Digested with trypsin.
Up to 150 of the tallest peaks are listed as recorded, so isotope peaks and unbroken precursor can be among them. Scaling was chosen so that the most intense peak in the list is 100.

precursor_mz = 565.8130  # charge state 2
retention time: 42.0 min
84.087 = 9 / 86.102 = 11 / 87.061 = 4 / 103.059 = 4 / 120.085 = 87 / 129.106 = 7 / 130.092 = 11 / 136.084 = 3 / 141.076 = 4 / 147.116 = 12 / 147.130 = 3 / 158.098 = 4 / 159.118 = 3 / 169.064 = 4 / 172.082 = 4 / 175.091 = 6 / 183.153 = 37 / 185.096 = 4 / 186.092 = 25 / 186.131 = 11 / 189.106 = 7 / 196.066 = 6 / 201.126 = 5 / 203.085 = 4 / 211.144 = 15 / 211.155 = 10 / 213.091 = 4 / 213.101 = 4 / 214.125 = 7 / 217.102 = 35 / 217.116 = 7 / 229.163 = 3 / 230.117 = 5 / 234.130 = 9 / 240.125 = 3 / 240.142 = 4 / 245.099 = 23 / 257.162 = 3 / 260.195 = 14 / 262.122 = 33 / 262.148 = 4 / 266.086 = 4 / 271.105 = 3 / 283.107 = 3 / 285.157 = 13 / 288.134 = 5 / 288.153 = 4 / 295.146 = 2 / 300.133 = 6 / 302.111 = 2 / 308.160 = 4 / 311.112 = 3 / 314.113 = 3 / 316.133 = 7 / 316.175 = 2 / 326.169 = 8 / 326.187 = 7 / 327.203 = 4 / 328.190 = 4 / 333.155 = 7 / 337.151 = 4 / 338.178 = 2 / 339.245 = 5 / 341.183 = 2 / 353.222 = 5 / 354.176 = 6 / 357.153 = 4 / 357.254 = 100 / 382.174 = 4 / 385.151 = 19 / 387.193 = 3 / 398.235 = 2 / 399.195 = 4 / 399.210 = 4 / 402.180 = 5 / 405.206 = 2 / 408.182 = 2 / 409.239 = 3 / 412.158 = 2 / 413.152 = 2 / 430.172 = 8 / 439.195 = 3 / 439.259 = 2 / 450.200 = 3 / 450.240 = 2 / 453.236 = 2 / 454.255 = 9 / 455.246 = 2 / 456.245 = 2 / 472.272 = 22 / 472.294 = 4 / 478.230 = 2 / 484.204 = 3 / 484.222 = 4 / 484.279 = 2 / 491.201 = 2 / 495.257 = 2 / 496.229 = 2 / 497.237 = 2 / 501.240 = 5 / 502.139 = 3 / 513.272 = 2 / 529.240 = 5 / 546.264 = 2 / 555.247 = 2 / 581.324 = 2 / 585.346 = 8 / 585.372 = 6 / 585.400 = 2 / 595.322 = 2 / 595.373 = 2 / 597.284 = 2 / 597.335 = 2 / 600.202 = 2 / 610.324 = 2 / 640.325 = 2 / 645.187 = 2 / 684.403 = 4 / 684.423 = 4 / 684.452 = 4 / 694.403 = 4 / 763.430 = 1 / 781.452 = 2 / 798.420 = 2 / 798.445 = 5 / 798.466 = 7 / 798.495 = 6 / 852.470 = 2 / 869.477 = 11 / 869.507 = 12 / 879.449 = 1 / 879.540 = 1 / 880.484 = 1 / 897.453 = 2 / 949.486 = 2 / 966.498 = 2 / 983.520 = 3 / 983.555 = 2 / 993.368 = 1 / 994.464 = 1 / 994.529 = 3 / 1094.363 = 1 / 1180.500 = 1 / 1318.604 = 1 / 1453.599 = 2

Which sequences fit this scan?
FNANVIDPIK (near certain)

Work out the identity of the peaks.
a1 120.085, y1 147.116, int PI 211.144, int DP 213.091, a2 234.130, b2-NH3 245.099, y2 260.195, b2 262.122, int ANV 285.157, int NAN 300.133, b3-NH3 316.133, int IDP 326.169, int NVI 327.203, int VID 328.190, b3 333.155, y3 357.254, int ANVI 398.235, int NANV 399.195, b4-NH3 430.172, int IDPI 439.259, y4-H2O 454.255, y4-NH3 455.246, y4 472.272, b5-NH3 529.240, b5 546.264, y5 585.372, y6 684.423, y7-NH3 781.452, y7 798.466, y8-NH3 852.470, y8 869.507, b9-H2O 966.498, y9 983.520

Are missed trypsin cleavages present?
The peptide contains none.

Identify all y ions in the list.
y1, y2, y3, y4, y5, y6, y7, y8 and y9.

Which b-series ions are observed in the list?
b2, b3 and b5.

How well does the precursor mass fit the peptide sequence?
Calculation gives m/z 565.8139, hence an error of -1.5 ppm.